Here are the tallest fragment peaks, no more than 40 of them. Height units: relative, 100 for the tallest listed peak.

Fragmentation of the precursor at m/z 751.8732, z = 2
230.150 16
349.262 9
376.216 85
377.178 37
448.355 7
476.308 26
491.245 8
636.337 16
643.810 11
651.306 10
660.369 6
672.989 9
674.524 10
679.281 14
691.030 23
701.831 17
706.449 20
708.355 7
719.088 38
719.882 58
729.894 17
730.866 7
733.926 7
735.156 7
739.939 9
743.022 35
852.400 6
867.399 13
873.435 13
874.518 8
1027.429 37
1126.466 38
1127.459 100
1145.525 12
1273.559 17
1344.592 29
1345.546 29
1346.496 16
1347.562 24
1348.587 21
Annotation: b2 476.308; b3 636.337; b5 852.400; y5 867.399; y6 1027.429; y7 1126.466; b7 1127.459
Suggested sequence: (tmt)-FVC(cam)DTC(cam)DK(tmt)
Certainty: 99%
Other possibilities: none close
PTMs: a TMT 6/10/11-plex tag on the N-terminus, carbamidomethylation on C3, carbamidomethylation on C6 and a TMT 6/10/11-plex tag on K8; Theoretical neutral mass: 1501.7311 Da; Precursor error: +0.5 ppm; Share of listed intensity explained: 27%; Source protein: Ras-responsive element-binding protein 1 (RREB1, Q92766); Location: 316-323; Species: Homo sapiens

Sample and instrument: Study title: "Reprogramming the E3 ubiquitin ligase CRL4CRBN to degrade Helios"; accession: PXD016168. The specimen is from Homo sapiens. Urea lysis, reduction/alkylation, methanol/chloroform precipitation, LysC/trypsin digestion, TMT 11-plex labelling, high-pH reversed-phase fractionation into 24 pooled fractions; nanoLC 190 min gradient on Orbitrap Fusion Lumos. Sample details: run type: fraction series; strain: Jurkat; material: cells; health: T-cell acute lymphoblastic leukemia cell line; time: 4 hours; tmt channels: vehicle (DMSO) x3, ALV1 1 µM, ALV2 1 µM; fraction: 4. Enzyme used for proteolysis: trypsin. Acquisition details: instrument Orbitrap Fusion Lumos, fragmentation CID.